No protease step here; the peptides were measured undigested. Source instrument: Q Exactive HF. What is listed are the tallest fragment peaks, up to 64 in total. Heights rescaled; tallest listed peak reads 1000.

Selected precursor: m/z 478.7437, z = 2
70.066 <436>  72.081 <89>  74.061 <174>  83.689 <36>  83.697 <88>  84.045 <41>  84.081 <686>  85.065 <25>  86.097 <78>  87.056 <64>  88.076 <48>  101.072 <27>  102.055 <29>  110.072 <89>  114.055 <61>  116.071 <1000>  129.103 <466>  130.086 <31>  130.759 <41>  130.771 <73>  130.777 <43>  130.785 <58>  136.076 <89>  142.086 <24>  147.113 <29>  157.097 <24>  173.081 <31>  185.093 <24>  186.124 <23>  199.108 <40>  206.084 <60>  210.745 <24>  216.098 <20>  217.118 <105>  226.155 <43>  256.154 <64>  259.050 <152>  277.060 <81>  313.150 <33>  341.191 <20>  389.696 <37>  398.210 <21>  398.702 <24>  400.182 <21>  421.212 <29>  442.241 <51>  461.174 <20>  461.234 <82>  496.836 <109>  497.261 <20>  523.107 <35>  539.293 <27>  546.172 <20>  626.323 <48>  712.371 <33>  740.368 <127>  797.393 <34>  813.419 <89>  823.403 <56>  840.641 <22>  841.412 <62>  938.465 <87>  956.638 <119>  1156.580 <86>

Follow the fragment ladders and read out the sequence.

The precursor m/z of 478.7437 at charge 2+ translates to a neutral mass of 955.473 Da.

b fragments, read from the N-terminus, starting with one proton (1.007):
b2 185.093: +184.086 = a gap (could be P + S, in either order)
b3 341.191: +156.098 = R
b4 442.241: +101.050 = T
b5 539.293: +97.052 = P
b6 626.323: +87.030 = S
b7 740.368: +114.045 = N
b8 841.412: +101.044 = T
The whole peptide (MH+ - H2O) lies 97.06 above the last b ion, matching P

Reading, N- to C-terminus: <gap 184.086>RTPSNTP (unresolved stretches are given as masses).

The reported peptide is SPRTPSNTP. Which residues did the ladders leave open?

184.086: SP, 184.085 by calculation
Its calculated mass is 955.472 Da, and the precursor gives 955.473.

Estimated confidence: firm
Explained peaks: 116.071 -> y1; 217.118 -> y2; 185.093 -> b2; 341.191 -> b3; 442.241 -> b4; 539.293 -> b5; 626.323 -> b6; 740.368 -> b7; 841.412 -> b8; 421.212 -> b8²⁺; 199.108 -> y2-H2O; 313.150 -> y3-H2O; 400.182 -> y4-H2O; 823.403 -> b8-H2O; 157.097 -> a2; 712.371 -> a7; 813.419 -> a8; 70.066 -> immonium P; 74.061 -> immonium T; 87.056 -> immonium N